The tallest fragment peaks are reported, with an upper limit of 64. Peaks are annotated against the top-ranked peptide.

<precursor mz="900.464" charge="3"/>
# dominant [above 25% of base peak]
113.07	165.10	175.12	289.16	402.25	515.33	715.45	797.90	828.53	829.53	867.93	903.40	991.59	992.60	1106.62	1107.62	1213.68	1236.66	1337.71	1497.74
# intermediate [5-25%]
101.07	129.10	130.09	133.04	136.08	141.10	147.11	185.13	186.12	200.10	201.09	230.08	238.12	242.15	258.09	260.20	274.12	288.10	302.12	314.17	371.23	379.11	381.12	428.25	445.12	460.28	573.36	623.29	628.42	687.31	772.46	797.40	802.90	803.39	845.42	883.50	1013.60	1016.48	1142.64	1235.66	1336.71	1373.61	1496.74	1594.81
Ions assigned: 147.11 y1+ +K | 260.20 y2+ +L | 460.28 y4+ +AE | 573.36 y5+ +I | 772.46 y7+ +AQ | 1013.60 y9+ +LQ | 1142.64 y10+ +E | 1213.68 y11+ +A | 186.12 b1+ +(cam)-K | 428.25 b3+ +LE | 903.40 b8+ | 1016.48 b9+ +L | 623.29 b11++ +ND | 1373.61 b12+ +Q | 687.31 b12++ | 129.10 y1-H2O+ | 130.09 y1-NH3+ | 371.23 y3-H2O+ | 883.50 y8-NH3+ | 141.10 b2-H2O++ | 314.17 int. IAE | 101.07 imm(Q)
Likeliest peptide: (cam)-KLEGDSTDLNDQIAELQAQIAELK
Estimated confidence: 0.60
Competing matches: K(cam)LEGDSTDLNDQIAELQAQIAELK, probability 0.10
Positional isomers that this scan does not fully resolve.
Observed mass: 2698.370 Da

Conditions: The sample originates from Pteropus alecto. The sample was digested using trypsin. Acquisition details: instrument Q Exactive HF, fragmentation HCD.